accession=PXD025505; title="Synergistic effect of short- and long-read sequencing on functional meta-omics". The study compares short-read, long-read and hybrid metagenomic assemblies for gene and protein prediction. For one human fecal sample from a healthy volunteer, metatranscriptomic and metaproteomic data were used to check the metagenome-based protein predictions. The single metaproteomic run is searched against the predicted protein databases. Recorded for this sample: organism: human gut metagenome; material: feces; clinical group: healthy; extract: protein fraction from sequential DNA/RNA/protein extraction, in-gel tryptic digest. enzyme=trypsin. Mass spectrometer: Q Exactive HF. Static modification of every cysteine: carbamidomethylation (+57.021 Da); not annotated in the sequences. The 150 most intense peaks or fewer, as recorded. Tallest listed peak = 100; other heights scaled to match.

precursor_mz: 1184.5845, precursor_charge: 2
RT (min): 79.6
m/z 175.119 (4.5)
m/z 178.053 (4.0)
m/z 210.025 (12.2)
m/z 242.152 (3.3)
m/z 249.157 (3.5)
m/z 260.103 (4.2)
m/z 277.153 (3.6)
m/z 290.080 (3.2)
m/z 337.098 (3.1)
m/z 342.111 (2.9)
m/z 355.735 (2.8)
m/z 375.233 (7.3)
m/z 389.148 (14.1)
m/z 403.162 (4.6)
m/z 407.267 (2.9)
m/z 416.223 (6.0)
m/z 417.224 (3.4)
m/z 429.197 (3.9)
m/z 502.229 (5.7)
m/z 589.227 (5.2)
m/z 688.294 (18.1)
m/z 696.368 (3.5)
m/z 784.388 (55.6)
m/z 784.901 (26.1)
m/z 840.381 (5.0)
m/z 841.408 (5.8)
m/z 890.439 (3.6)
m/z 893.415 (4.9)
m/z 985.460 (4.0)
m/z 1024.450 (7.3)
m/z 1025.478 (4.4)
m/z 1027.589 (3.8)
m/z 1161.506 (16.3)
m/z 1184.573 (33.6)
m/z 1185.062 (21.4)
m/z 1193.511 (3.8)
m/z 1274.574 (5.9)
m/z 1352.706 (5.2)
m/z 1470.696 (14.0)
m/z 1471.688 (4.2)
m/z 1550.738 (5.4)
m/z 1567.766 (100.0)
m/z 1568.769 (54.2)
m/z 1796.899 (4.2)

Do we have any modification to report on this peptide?
None.

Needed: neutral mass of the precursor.
In daltons, 2367.154, from (m/z − 1.00728) × 2.

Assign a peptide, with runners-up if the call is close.
1. VCELADIPPVLHMGSCVDISR - 0.90

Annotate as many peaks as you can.
175.119 -> y1, 260.103 -> b2, 290.080 -> internal-CE, 375.233 -> y3, 389.148 -> b3, 403.162 -> internal-CEL, 407.267 -> internal-IPPV, 429.197 -> internal-ELAD, 502.229 -> b4, 688.294 -> b6, 784.388 -> y14²⁺, 893.415 -> y8, 1024.450 -> y9, 1161.506 -> y10, 1184.573 -> parent²⁺, 1274.574 -> y11, 1470.696 -> y13, 1471.688 -> y13 iso1, 1550.738 -> y14-NH3, 1567.766 -> y14, 1568.769 -> y14 iso1

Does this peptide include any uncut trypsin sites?
No missed sites.

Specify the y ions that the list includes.
y1, y3, y8, y9, y10, y11, y13 and y14.

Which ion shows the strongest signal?
The peak at m/z 1567.766 is the ion y14, which here means the last 14 residues (PPVLHMGSCVDISR), charge 1+.